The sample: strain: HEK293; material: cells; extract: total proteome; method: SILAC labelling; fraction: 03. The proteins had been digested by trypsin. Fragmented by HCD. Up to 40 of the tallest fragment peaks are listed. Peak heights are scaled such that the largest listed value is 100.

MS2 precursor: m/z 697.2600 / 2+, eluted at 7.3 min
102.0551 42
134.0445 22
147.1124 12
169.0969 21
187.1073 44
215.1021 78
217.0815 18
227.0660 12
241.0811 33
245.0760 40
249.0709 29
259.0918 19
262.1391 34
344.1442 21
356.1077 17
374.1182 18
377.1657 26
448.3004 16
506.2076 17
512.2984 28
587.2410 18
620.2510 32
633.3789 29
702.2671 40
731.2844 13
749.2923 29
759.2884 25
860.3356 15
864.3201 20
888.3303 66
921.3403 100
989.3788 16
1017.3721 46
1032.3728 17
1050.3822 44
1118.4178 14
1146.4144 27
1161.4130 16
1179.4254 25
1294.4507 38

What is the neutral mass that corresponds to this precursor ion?
It is 1392.505 Da, since (m/z − 1.00728) × 2 gives that value.

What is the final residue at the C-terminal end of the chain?
Residue: lysine (K).

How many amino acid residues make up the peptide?
Its length is 12 residues.

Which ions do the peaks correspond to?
{"y1+ +K": 147.1124, "y2+ +D": 262.1391, "y3+ +D": 377.1657, "y4+ +E": 506.2076, "y5+ +N": 620.2510, "y6+ +E": 749.2923, "y7+ +D": 864.3201, "y8+ +G": 921.3403, "y9+ +E": 1050.3822, "y10+ +E": 1179.4254, "y11+ +D": 1294.4507, "b2+ +VD": 215.1021, "b3+ +E": 344.1442, "y6-H2O+": 731.2844, "y9-H2O+": 1032.3728, "y10-H2O+": 1161.4130, "a2+": 187.1073, "internal DE-CO": 217.0815, "internal DE-H2O": 227.0660, "internal EE-H2O": 241.0811, "internal DE": 245.0760, "internal EE": 259.0918, "internal DEE-H2O": 356.1077, "internal DEE": 374.1182, "Imm-E": 102.0551}

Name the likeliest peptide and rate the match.
VDEEGDENEDDK (prob. 0.90)

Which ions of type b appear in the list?
b2 and b3.

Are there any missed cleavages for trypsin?
The peptide contains none.

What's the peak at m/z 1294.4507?
The ion observed at m/z 1294.4507 is y11+. It represents the last 11 residues (DEEGDENEDDK), charge 1+.